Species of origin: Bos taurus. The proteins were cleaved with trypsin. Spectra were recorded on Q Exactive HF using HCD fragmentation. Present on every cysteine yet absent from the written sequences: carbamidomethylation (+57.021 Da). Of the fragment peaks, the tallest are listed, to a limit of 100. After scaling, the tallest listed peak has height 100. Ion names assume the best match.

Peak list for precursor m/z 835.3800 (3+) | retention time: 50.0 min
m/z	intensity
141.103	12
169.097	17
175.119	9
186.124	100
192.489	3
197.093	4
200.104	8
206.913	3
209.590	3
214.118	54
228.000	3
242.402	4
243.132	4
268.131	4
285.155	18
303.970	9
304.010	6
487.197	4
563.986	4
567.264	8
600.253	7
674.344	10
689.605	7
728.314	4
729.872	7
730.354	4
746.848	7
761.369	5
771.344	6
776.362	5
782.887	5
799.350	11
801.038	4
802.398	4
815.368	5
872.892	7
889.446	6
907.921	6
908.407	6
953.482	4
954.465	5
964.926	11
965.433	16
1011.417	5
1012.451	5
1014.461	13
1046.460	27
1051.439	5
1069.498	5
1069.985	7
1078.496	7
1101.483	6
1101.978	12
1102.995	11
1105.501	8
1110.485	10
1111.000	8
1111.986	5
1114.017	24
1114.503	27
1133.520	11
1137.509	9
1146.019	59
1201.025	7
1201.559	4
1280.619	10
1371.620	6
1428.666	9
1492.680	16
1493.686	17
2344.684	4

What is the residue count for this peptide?
A total of 21 residues.

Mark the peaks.
mz,ion
175.119,y1
186.124,a2
197.093,b2-NH3
200.104,AQ internal
214.118,b2
243.132,LE internal
268.131,b3-NH3
285.155,b3
567.264,y9++
674.344,y5
746.848,y12++
761.369,b7
799.350,b14-H2O++
815.368,y13++
889.446,y7
907.921,y15++
964.926,y16++
965.433,y16++ isotope
1012.451,b9
1014.461,y17-CH4SO++
1046.460,y17++
1078.496,y18-CH4SO++
1101.483,y18-H2O++
1101.978,y18-NH3++
1110.485,y18++
1114.017,y19-CH4SO++
1133.520,y9
1137.509,y19-NH3++
1146.019,y19++
1280.619,y10
1371.620,b12
1428.666,y12-CH4SO
1492.680,y12
1493.686,y12 isotope

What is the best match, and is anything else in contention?
NVAQYNANHPDFPM[+15.9949]QSEQLER
Est. probability: 0.99

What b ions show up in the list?
b2, b3, b7, b9 and b12.

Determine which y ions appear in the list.
y1, y5, y7, y9, y10, y12, y13, y15, y16, y17, y18 and y19.